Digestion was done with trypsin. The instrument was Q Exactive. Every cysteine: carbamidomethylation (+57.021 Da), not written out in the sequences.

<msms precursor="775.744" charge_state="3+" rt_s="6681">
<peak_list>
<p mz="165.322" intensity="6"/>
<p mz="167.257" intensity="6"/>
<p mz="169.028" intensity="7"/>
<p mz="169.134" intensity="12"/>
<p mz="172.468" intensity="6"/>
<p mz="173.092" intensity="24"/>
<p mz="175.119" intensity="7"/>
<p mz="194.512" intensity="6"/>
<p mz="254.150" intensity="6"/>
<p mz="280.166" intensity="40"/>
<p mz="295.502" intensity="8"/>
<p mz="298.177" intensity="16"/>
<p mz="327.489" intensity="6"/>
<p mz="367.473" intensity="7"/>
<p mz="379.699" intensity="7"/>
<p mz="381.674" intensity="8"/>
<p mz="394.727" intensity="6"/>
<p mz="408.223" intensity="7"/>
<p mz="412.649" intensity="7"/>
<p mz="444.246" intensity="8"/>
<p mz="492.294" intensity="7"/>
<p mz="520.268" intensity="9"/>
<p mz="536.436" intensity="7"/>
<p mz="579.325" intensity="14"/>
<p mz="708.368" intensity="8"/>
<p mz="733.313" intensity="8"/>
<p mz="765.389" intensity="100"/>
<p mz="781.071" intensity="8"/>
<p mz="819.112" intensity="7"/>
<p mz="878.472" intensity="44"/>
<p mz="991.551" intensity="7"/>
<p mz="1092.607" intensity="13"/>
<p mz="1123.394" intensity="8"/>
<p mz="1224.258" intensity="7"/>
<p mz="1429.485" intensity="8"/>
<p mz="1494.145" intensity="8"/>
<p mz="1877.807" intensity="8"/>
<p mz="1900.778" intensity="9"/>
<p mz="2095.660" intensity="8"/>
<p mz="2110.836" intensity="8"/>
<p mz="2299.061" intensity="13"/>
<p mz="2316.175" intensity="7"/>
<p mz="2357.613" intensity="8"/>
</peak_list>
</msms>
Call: TAISALEYGMPVTLIGESVFAR (very likely, 90%)
Modified residues: none | Calculated mass: 2324.2086 Da
Annotation: {"173.092": "b2", "175.119": "y1", "280.166": "PVT-18 internal", "298.177": "PVT internal", "444.246": "b5", "492.294": "y4", "579.325": "y5", "708.368": "y6", "765.389": "y7", "878.472": "y8", "991.551": "y9", "1092.607": "y10"}